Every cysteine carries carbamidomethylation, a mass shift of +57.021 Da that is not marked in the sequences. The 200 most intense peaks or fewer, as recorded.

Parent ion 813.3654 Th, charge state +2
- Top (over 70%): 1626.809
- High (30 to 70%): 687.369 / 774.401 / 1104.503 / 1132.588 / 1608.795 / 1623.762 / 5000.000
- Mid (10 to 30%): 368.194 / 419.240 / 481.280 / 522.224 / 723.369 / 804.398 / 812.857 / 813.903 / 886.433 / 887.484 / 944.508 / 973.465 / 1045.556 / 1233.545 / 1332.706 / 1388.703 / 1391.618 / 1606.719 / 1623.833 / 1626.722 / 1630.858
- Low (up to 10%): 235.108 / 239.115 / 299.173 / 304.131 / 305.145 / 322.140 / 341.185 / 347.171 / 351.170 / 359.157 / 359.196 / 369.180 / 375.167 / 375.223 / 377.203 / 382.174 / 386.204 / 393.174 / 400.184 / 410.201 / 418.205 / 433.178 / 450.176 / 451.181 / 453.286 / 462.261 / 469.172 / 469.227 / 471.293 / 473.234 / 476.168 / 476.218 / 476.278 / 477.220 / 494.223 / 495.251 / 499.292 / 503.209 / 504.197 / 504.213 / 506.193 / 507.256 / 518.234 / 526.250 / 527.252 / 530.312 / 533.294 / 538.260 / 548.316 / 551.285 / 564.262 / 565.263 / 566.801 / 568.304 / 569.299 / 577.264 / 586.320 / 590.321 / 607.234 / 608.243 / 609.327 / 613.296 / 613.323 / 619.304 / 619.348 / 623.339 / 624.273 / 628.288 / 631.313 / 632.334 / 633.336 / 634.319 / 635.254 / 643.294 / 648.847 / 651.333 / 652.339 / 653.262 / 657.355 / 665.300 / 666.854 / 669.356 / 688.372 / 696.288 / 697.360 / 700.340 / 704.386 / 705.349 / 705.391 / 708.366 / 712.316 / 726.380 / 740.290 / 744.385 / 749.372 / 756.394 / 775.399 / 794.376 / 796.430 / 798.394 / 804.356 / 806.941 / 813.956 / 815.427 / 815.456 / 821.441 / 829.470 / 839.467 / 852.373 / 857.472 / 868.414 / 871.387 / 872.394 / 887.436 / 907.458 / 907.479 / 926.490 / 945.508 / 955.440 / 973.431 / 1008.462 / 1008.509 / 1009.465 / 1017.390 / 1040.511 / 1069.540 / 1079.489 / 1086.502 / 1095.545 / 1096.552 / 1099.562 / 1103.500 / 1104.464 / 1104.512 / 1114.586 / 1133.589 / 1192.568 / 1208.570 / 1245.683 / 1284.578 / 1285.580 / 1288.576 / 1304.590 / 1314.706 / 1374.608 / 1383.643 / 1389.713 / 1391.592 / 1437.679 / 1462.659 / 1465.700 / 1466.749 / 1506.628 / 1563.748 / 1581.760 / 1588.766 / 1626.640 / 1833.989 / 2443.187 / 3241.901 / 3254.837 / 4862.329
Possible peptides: {"YASAEM(ox)SFNFSEVK": 0.90}
PTMs: oxidation on M6 | Calculated monoisotopic mass: 1624.7079 Da | Explained intensity: 12% | Measured neutral mass: 1624.716 Da | Order not fixed by the main ion series: M6-F8, E12-K14
Identified fragments: 1104.503 = y9, 1233.545 = y10, 723.369 = y6, 1391.618 = y12, 522.224 = b5, 609.327 = y5, 322.140 = b3, 235.108 = b2, 1304.590 = y11, 462.261 = y4, 375.167 = b4-H2O, 804.356 = precursor-H2O++, 494.223 = a5, 375.223 = y3, 304.131 = b3-H2O, 1086.502 = y9-H2O, 1462.659 = y13, 1374.608 = y12-NH3, 1017.390 = b9, 1040.511 = y9-CH4SO, 705.349 = y6-H2O, 393.174 = b4

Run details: The sample under study is from Adineta vaga. Experimental condition: material: whole animal soluble protein extract. The peptides come from proteins digested with trypsin. MS used: timsTOF Pro.